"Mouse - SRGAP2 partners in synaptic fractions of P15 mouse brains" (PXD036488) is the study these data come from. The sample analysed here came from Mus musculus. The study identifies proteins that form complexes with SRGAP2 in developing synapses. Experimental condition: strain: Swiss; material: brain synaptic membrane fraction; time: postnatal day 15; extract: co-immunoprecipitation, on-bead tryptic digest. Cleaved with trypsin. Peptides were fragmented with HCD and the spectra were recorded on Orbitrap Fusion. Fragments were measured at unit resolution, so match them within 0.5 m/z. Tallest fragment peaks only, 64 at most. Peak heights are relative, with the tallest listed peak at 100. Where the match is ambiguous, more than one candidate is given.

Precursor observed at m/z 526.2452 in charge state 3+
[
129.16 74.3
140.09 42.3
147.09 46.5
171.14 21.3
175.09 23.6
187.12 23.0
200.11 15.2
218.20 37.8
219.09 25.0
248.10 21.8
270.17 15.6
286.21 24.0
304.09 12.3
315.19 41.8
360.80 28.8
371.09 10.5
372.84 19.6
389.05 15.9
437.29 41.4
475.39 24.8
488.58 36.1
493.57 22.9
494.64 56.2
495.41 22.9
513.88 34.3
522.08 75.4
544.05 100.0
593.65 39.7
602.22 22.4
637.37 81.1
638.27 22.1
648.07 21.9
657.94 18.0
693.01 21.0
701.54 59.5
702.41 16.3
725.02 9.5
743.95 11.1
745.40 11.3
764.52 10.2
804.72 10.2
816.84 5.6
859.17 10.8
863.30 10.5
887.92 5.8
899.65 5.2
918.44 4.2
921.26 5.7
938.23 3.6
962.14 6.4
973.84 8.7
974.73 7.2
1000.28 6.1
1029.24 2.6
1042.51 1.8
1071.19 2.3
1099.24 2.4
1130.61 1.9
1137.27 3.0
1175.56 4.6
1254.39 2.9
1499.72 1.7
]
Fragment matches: 147.09 a2, 175.09 y1 or b2, 304.09 b3, 315.19 y6^2, 372.84 y7^2, 437.29 y8^2, 494.64 y9^2, 544.05 y10^2, 593.65 y11^2, 637.37 y12^2, 693.01 b14-H2O^2 or y13-H2O^2, 701.54 y13^2 or b14^2, 745.40 y14^2
First choice: SSESVVDEDGGRSPR
ID confidence: 99%
Other contenders: -
Elemental formula: C61H101N21O28; Error: +0.8 ppm; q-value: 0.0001; Protein match: Microtubule-associated serine/threonine-protein kinase 3 (Mast3, Q3U214); Protein positions: 156-170; Species: Mus musculus; Measured neutral mass: 1575.714 Da; Order not shown by the fragments: S2-E3, G10-R15